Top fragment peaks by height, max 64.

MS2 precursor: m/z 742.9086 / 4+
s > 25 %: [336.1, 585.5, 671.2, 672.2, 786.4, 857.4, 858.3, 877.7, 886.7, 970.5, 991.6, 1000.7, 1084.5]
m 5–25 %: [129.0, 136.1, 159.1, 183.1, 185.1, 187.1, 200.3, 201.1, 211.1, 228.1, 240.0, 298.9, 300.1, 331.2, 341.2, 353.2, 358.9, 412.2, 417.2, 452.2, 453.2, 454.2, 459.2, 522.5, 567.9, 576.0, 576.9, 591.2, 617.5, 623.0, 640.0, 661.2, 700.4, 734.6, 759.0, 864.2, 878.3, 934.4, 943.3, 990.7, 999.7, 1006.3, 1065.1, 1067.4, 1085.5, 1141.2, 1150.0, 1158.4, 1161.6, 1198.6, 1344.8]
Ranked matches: {"QQLVASHLEKLLGPDAAINLADPDGALAK": 0.99}
Mods: none
Molecular formula: C131H218N36O42
Calculated monoisotopic mass: 2967.6029 Da
Precursor error: +0.8 ppm
Backbone bonds with an ion: 9 of 28
From protein: Dynactin subunit 2 (Dctn2, Q99KJ8)
Protein's organism: Mus musculus
Peak labels:
y7: 671.2
y9: 857.4
y8: 786.4
y7 isotope: 672.2
b17-H2O 2+: 877.7
y9 isotope: 858.3
y10: 970.5
y11: 1084.5
y7 2+: 336.1
b17 2+: 886.7
y1-H2O or b2 2+: 129.0
b18 2+: 943.3
y5: 459.2
b4-NH3: 452.2
b2-NH3: 240.0
y11 isotope: 1085.5
b3-NH3: 353.2
b23 2+: 1198.6
y3: 331.2
b10 2+ or b16 3+: 567.9
b22 2+: 1150.0

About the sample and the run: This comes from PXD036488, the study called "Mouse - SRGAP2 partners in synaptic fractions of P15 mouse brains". The sample was taken from Mus musculus. Conditions of this sample: strain: Swiss; material: brain synaptic membrane fraction; time: postnatal day 15; extract: co-immunoprecipitation, on-bead tryptic digest. The enzyme used for digestion was trypsin. Instrument = Orbitrap Fusion; fragmentation = HCD. The fragment scans are low resolution (about ±0.5 m/z).